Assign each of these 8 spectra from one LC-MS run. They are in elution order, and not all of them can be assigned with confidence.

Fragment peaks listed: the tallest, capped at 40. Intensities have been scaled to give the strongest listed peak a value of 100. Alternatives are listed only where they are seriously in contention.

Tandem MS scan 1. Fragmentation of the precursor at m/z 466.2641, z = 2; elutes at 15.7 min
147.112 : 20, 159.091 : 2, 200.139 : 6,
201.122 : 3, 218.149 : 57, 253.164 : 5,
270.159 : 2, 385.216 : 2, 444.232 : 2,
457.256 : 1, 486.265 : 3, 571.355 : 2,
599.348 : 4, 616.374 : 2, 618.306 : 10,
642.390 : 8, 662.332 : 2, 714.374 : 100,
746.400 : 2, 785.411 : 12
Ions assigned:
y1 +K: 147.112
y2 +A: 218.149
y6: 662.332
b3 +LRD: 385.216
b4 +T: 486.265
b5 +L: 599.348
b6 +D: 714.374
b7 +A: 785.411
y2-H2O: 200.139
y2-NH3: 201.122
b2-NH3: 253.164
a5: 571.355
parent-H2O++: 457.256
Likeliest peptide: LRDTLDAK 0.95
Mods: none | Calculated mass: 930.5134 Da | Error: +0.2 ppm | Order not fixed by the main ion series: L1-R2

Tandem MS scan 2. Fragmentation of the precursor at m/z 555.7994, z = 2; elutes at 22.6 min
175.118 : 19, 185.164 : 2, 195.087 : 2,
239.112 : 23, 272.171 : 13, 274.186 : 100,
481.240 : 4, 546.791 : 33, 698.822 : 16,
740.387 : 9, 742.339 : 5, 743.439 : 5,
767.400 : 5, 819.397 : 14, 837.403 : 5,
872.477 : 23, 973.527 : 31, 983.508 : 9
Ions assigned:
y1 +R: 175.118
y2 +V: 274.186
y6: 743.439
y7 +E: 872.477
y8 +T: 973.527
b2 +HT: 239.112
b4 +EL: 481.240
b7 +IQD: 837.403
b7-H2O: 819.397
parent-H2O++: 546.791
Likeliest peptide: HTELIQDVR 0.95
Mods: none | Calculated mass: 1109.5829 Da | Error: +1.2 ppm | Order not fixed by the main ion series: I5-D7

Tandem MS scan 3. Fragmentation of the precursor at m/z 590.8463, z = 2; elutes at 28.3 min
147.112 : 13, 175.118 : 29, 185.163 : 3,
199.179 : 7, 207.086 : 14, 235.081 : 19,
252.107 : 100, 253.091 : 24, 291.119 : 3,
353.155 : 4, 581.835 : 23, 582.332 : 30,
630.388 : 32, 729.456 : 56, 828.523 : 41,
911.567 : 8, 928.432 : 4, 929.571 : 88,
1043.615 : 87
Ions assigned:
y1 +R: 175.118
y6: 630.388
y7 +V: 729.456
y8 +V: 828.523
y9 +T: 929.571
y10 +N: 1043.615
b2 +HN: 252.107
b3 +T: 353.155
y9-H2O: 911.567
b2-NH3: 235.081
parent-H2O++: 581.835
parent-NH3++: 582.332
Likeliest peptide: HNTVVAVIATR 0.98
Mods: none | Calculated mass: 1179.6724 Da | Error: +4.8 ppm | Order not fixed by the main ion series: A6-T10

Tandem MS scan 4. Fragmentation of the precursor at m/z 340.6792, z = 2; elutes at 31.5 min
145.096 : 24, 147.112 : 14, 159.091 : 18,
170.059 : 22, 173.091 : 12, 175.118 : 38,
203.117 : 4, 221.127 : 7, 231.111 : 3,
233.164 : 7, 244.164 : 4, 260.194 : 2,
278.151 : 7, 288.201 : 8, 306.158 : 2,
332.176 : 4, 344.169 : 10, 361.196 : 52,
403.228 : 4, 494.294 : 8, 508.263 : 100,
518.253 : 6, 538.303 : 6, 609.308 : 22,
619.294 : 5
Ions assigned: nothing assigned
Likeliest peptide: no reliable match

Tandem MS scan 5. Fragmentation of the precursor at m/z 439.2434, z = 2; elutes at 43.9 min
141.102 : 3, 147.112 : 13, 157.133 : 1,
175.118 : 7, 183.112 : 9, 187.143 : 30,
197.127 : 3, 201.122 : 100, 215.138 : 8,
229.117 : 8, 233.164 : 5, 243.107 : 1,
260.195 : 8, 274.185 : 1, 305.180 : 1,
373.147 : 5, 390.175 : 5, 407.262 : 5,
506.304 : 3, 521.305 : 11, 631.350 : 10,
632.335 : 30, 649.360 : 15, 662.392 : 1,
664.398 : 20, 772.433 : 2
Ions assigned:
y1 +K: 147.112
y2 +L: 260.195
y3 +F: 407.262
y4 +N: 521.305
y5 +Q: 649.360
b2 +DL: 229.117
y5-NH3: 632.335
a2: 201.122
int. QN: 243.107
int. QNF: 390.175
Likeliest peptide: DLQNFLK 0.90
Mods: none | Calculated mass: 876.4705 Da | Error: +2.0 ppm | Order not fixed by the main ion series: D1-L2

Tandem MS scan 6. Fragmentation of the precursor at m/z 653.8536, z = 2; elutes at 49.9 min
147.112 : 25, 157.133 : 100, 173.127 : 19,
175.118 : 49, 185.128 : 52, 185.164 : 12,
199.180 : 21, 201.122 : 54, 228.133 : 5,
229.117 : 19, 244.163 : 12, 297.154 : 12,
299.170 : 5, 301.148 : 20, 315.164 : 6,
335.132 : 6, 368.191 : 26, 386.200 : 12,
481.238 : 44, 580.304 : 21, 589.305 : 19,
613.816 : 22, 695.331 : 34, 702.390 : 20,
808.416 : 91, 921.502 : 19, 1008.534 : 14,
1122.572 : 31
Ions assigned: nothing assigned
Likeliest peptide: not identified

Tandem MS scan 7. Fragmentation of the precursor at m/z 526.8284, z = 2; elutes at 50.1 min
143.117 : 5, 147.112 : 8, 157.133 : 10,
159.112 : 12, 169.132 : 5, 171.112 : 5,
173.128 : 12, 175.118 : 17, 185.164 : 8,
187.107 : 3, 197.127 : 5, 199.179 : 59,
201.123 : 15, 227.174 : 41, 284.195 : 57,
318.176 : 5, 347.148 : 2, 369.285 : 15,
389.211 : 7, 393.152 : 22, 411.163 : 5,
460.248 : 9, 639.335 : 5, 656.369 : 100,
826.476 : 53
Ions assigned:
y1 +K: 147.112
y3 +GN: 318.176
y4 +A: 389.211
y5 +A: 460.248
y7 +PV: 656.369
y9 +GL: 826.476
b2 +LL: 227.174
b3 +G: 284.195
a2: 199.179
int. LG-CO: 143.117
int. PV-CO: 169.132
int. LG: 171.112
int. PV: 197.127
Likeliest peptide: LLGLPVAAGNK 0.95
Mods: none | Calculated mass: 1051.6390 Da | Error: +3.1 ppm | Order not fixed by the main ion series: P5-V6, G9-N10

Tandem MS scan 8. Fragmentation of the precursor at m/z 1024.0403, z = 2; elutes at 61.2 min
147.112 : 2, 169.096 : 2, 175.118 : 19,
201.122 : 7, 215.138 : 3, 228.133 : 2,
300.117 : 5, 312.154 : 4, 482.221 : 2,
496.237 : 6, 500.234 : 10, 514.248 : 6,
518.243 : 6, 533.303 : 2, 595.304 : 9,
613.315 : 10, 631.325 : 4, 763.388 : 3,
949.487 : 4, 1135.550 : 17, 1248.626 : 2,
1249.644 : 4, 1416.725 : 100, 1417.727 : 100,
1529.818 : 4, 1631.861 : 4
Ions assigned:
y1 +R: 175.118
y5: 533.303
y7 +TE: 763.388
y9 +SV: 949.487
y11 +GE: 1135.550
y12 +L: 1248.626
y14 +PA: 1416.725
y15 +L: 1529.818
b5: 518.243
b6 +L: 631.325
b3-H2O: 300.117
b5-H2O: 500.234
b6-H2O: 613.315
int. PA: 169.096
int. VT: 201.122
int. TL: 215.138
y14 isotope: 1417.727
Likeliest peptide: STEVTLPALGESVTEGTISR 0.90
Mods: none | Calculated mass: 2046.0481 Da | Error: +8.8 ppm | Order not fixed by the main ion series: S1-T5, P7-A8, G10-E11, S12-V13, T14-E15, G16-S19

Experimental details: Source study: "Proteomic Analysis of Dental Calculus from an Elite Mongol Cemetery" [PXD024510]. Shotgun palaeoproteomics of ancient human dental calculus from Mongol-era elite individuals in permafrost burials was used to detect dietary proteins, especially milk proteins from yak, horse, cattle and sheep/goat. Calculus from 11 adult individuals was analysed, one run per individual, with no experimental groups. The sample: organism: Homo sapiens; material: dental calculus (archaeological); extract: SP3 protein extraction, trypsin digest. Protein cleavage by trypsin.